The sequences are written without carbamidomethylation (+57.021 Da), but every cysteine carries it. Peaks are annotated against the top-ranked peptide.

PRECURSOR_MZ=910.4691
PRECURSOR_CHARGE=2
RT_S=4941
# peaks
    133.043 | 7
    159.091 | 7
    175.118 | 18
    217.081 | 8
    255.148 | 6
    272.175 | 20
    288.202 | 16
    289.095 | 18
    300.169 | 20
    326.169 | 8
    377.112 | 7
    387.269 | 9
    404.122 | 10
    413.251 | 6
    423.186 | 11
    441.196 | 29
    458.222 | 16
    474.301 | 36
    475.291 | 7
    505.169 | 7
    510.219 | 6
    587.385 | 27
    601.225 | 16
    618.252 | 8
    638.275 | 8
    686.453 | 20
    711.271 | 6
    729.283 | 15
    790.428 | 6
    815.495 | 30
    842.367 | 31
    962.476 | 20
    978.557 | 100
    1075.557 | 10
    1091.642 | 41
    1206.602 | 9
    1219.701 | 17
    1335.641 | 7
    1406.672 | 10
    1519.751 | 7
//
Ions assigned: [(175.118, "y1"), (288.202, "y2"), (387.269, "y3"), (474.301, "y4"), (587.385, "y5"), (686.453, "y6"), (815.495, "y7"), (978.557, "y8"), (1091.642, "y9"), (1219.701, "y10"), (326.169, "b3"), (441.196, "b4"), (601.225, "b5"), (729.283, "b6"), (842.367, "b7"), (423.186, "b4-H2O"), (711.271, "b6-H2O"), (217.081, "TD internal"), (289.095, "CQ internal"), (377.112, "TDC internal"), (404.122, "DCQ internal"), (505.169, "TDCQ internal"), (133.043, "immonium C(cam)")]
Proposed sequence: [Gln->pyro-Glu]-QLTDCQIYEVLSVIR, probability 99%
Modifications: cyclisation to pyroglutamate on the N-terminus
Share of listed intensity explained: 74%
Species: Homo sapiens

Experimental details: The material is from Homo sapiens. Recorded for this sample: run type: fraction series; material: primary fibroblasts, quiescent; genotype: mixed 1:1: Atg5 knockout and wild type with vector; method: SILAC 13C6 Arg/Lys heavy (wild type) vs light (Atg5-/-), high-pH fractionation, Q Exactive; silac mix: heavy wild type plus vector, light Atg5-/-; fraction: fraction 6. Tandem mass spectra were obtained by HCD.